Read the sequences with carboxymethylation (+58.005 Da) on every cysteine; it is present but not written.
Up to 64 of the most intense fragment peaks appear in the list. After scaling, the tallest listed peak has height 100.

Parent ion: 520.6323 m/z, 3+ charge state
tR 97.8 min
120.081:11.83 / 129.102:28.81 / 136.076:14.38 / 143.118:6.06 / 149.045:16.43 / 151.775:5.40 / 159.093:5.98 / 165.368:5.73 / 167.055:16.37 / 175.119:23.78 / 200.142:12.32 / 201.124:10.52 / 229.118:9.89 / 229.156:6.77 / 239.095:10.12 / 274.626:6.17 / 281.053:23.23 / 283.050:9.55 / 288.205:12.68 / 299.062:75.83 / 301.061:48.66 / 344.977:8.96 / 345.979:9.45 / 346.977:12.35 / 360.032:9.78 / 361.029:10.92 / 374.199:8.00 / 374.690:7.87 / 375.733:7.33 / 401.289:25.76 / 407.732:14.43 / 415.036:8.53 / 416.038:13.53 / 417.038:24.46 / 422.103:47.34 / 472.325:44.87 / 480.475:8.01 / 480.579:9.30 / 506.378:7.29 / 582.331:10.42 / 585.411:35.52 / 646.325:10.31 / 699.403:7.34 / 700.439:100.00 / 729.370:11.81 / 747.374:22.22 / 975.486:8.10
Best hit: AKVEAM[Oxidation]TLDLALLR (prob. 99%)
Molecular formula: C68H122N18O21S | Calculated mass: 1558.8753 Da | Mass error: -0.1 ppm | Protein: WW domain-containing oxidoreductase (WWOX, Q9NZC7) | Residues: 175-188 | Organism: Homo sapiens | Order not shown by the fragments: A1-K2, V3-M6
Annotation: 700.439 y(6) | 472.325 y(4) | 585.411 y(5) | 401.289 y(3) | 175.119 y(1) | 747.374 b(7) | 288.205 y(2) | 200.142 b(2) | 729.370 b(7)-18 | 582.331 b(6)-64 | 646.325 b(6) | 975.486 b(9)

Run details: Organism of origin: Homo sapiens. Doxycycline-induced BirA-Rho GTPase, 50 uM biotin 16 h, RIPA lysis, streptavidin pulldown, gel stacking band, trypsin digestion, nanoLC 3 h gradient, Orbitrap Fusion HCD, Mascot search. Sample conditions: material: immortalized podocytes, streptavidin pulldown; treatment: BioID bait Rac1; genotype: nucleotide-free mutant. Cleavage enzyme: trypsin. Instrument of acquisition: Orbitrap Fusion.